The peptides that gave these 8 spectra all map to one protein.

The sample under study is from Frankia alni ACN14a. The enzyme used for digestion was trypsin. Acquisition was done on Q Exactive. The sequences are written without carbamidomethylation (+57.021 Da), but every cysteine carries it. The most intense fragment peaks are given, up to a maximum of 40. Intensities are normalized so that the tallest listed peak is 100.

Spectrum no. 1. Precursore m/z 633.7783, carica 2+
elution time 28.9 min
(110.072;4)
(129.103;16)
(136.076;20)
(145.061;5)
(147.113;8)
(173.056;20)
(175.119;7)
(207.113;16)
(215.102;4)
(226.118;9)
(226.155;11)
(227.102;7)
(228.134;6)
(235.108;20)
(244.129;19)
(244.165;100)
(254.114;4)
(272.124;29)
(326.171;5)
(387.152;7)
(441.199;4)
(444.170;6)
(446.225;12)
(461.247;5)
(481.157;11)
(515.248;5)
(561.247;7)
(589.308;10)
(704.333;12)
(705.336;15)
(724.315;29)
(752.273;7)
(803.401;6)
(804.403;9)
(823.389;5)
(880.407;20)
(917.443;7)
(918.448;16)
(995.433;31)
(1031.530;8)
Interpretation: DGVDGVYDSDPK
Reliability: confident
Ions assigned: y1-H2O (129.10); imm. Y (136.08); a2 (145.06); y1 (147.11); b2 (173.06); internal VD (215.10); y2-H2O (226.16); a3 (244.13); y2 (244.17); b3-H2O (254.11); b3 (272.12); b4 (387.15); b5 (444.17); y4 (446.23); internal YDSD (481.16); y5 (561.25); y6 (724.32); y7 (823.39); y8 (880.41); y9 (995.43)
Likely also present: YALNVDQGQTR/2 at m/z 632.82, with y1 (175.12); b2 (235.11); y4 (461.25); y5 (589.31); y6 (704.33); y7 (803.40); y8 (917.44)

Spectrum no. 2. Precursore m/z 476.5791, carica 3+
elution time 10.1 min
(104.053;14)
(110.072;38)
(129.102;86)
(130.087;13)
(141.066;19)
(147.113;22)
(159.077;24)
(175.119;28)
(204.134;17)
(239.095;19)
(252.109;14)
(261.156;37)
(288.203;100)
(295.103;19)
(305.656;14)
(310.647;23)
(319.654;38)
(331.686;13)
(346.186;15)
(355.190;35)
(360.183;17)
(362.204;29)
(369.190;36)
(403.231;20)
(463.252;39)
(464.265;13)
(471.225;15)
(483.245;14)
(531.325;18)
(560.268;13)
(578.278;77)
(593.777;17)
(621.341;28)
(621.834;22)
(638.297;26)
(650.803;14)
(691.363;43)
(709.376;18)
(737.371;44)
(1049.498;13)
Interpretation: GEHRGTVIDTTGGK
Reliability: confident
Ions assigned: imm. H (110.07); y1-H2O (129.10); y1-NH3 (130.09); y1 (147.11); a2 (159.08); y2 (204.13); y3 (261.16); b6-H2O++ (310.65); b6++ (319.65); y7++ (346.19); b7-H2O++ (360.18); y4 (362.20); b7++ (369.19); y5 (463.25); b9++ (483.25); y6-H2O (560.27); y6 (578.28); y12++ (621.34); b6 (638.30); y7 (691.36); a7 (709.38); b7 (737.37); b10-NH3 (1049.50)

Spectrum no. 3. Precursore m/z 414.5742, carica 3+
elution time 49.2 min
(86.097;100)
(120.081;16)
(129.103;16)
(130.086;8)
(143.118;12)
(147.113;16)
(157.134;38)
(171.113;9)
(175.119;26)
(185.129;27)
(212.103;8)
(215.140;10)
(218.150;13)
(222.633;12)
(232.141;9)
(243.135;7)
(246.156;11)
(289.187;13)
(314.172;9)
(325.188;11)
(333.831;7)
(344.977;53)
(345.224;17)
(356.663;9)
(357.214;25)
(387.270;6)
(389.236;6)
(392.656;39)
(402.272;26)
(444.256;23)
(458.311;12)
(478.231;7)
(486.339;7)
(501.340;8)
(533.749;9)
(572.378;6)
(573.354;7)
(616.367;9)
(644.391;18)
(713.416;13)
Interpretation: ALELGADAVLAAK
Reliability: confident
Ions assigned: imm. L/I (86.10); y1-H2O (129.10); y1-NH3 (130.09); y1 (147.11); a2 (157.13); b2 (185.13); y2 (218.15); y3 (289.19); b3 (314.17); y4 (402.27); y5 (501.34); y6 (572.38)

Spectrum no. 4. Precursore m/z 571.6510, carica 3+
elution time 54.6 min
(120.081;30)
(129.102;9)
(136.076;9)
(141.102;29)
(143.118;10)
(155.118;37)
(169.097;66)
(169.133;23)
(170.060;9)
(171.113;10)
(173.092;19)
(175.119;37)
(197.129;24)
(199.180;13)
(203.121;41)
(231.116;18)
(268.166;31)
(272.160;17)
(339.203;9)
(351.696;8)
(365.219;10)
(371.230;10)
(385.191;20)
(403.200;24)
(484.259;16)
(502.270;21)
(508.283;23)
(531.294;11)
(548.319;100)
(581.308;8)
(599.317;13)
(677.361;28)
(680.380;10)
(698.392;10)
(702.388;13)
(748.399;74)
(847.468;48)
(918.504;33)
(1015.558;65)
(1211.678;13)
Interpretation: VMTAVPVPAVAEPYIR
Reliability: confident
Ions assigned: imm. Y (136.08); internal PA-CO (141.10); internal AV-CO (143.12); internal PA (169.10); internal VP-CO (169.13); internal AV (171.11); internal TA (173.09); y1 (175.12); internal VP (197.13); a2 (203.12); b2 (231.12); internal AVP (268.17); internal TAV (272.16); internal PAVA (339.20); internal PVPA (365.22); b4-H2O (385.19); b4 (403.20); b5-H2O (484.26); b5 (502.27); y9++ (508.28); y4-NH3 (531.29); y4 (548.32); b6-H2O (581.31); b6 (599.32); y5 (677.36); b7-H2O (680.38); b7 (698.39); y6 (748.40); y7 (847.47); y8 (918.50); y9 (1015.56); y11 (1211.68)

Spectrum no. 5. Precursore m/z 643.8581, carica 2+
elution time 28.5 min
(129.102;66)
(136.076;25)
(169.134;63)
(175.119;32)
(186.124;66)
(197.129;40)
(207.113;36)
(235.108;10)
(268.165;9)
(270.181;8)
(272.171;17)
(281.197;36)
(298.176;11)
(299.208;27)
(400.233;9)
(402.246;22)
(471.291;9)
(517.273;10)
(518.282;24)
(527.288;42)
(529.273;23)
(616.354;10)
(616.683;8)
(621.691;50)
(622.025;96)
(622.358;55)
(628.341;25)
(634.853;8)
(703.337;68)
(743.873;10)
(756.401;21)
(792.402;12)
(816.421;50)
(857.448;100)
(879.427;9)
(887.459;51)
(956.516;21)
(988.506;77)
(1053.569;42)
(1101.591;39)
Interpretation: GKLTALGEDNLR
Reliability: confident
Ions assigned: y1 (175.12); b2 (186.12); b3-H2O (281.20); b3 (299.21); y3 (402.25); b5 (471.29); y4 (517.27); p-H2O++ (634.85); y6 (703.34); y7 (816.42); y8 (887.46); y9 (988.51); y10 (1101.59)
Likely also present: AYPVTQVEQPR/2 at m/z 644.34, with b2 (235.11); y2 (272.17); y3 (400.23); y4 (529.27); y5 (628.34); y6 (756.40); y7 (857.45); y8 (956.52); y9 (1053.57)

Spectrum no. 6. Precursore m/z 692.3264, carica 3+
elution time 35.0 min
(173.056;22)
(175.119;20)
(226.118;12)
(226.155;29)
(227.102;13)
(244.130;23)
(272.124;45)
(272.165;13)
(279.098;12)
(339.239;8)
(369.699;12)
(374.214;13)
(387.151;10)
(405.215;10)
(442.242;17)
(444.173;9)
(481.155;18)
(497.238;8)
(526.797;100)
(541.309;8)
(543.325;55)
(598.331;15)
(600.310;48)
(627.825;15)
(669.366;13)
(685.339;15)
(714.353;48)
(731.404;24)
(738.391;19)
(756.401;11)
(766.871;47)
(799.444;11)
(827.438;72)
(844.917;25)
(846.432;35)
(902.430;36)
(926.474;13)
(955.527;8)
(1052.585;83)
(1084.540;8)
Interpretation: DGVDGVYDSDPKINPEAQR
Reliability: confident
Ions assigned: b2 (173.06); y1 (175.12); internal PK (226.16); internal PE (227.10); a3 (244.13); b3 (272.12); internal YD (279.10); internal PKI (339.24); y3 (374.21); b4 (387.15); y7-H2O++ (405.22); b5 (444.17); internal YDSD (481.16); y9++ (526.80); y5 (600.31); y11++ (627.83); y12++ (685.34); y6 (714.35); y13++ (766.87); y7 (827.44); y15++ (844.92); y16++ (902.43); y8 (955.53); y9 (1052.59)

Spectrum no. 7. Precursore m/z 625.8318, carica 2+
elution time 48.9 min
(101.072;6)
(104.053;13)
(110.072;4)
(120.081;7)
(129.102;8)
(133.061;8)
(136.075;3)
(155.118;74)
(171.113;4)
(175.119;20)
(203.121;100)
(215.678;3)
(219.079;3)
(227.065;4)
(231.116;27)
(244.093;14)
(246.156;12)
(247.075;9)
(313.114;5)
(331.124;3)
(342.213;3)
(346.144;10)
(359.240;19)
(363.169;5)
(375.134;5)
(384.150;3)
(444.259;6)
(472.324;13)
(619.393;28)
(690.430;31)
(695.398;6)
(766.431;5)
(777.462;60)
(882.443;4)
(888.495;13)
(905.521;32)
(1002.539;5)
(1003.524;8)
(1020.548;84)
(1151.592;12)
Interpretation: VMDQSAFILAR
Reliability: confident
Ions assigned: imm. Q (101.07); imm. M (104.05); imm. F (120.08); y1 (175.12); a2 (203.12); internal MD-CO (219.08); b2 (231.12); internal DQ (244.09); y2 (246.16); internal MD (247.08); internal DQS-H2O (313.11); internal DQS (331.12); y3-NH3 (342.21); b3 (346.14); y3 (359.24); internal MDQ (375.13); y8-H2O++ (444.26); y4 (472.32); y5 (619.39); y6 (690.43); y7 (777.46); y8-NH3 (888.50); y8 (905.52); y9-H2O (1002.54); y9-NH3 (1003.52); y9 (1020.55); y10 (1151.59)

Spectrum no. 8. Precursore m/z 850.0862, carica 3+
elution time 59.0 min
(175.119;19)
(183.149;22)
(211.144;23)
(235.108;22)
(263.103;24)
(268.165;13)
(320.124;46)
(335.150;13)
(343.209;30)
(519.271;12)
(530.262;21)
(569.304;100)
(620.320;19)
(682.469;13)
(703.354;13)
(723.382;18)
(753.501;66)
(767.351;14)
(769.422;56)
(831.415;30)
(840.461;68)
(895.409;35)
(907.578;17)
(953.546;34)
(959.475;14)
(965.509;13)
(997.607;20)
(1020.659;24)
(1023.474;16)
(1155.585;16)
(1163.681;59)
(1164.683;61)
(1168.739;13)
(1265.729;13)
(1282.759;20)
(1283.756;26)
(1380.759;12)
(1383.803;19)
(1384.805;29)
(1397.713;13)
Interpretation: DFGIPLHIFDIEQQGAM(ox)TAICR
Reliability: confident
Ions assigned: y1 (175.12); a2 (235.11); b2 (263.10); internal GIP (268.17); b3 (320.12); y2 (335.15); y4 (519.27); b5 (530.26); y5 (620.32); y6-CH4SO (703.35); internal PLHIFD (723.38); y6 (767.35); y8-CH4SO (831.42); y8 (895.41); y9-CH4SO (959.48); y9 (1023.47); b10 (1155.59); b12 (1397.71)
Likely also present: IRVVTIAPGLFDTPLLASLPEPAR/3 at m/z 849.50, with y3 (343.21); y5 (569.30); b7 (753.50); y7 (769.42); y8 (840.46); b9 (907.58); y9 (953.55); b10 (1020.66); y11 (1163.68); b12 (1282.76); b13 (1383.80)

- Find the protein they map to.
  Uridylate kinase (pyrH, Q0RBL9).

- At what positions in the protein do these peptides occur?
  GKLTALGEDNLR (88-99), VMTAVPVPAVAEPYIR (100-115), ALELGADAVLAAK (149-161), DGVDGVYDSDPK (162-173), DGVDGVYDSDPKINPEAQR (162-180), VMDQSAFILAR (196-206), DFGIPLHIFDIEQQGAMTAICR (207-228), GEHRGTVIDTTGGK (229-242).

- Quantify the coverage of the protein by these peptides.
  The covered part amounts to 107 of 256 residues (42%).